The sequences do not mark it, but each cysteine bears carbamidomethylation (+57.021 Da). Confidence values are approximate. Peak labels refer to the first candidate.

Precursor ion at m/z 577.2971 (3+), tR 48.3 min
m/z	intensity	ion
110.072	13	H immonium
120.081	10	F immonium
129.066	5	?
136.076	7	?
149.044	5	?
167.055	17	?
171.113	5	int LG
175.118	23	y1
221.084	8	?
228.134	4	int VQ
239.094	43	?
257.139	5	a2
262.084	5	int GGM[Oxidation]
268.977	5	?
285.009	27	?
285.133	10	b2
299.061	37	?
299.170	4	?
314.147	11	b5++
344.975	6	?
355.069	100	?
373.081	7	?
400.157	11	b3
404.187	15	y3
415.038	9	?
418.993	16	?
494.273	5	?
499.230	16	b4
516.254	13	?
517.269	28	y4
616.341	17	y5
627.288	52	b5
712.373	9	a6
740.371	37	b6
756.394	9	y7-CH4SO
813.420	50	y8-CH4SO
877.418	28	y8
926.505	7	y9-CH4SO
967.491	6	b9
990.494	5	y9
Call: HFDVQLLGGM[Oxidation]VLNDR - 0.99
PTMs: oxidation on M10
Formula: C75H120N22O23S
Calculated monoisotopic mass: 1728.8617 Da
Error: +4.5 ppm
Explained intensity: 55%
Cleavages seen: 11 of 14
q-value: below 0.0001
Observed mass: 1728.869 Da
Stretches of unproven order: H1-F2, N13-D14

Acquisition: Cleaved with trypsin. Setup: Q Exactive, HCD.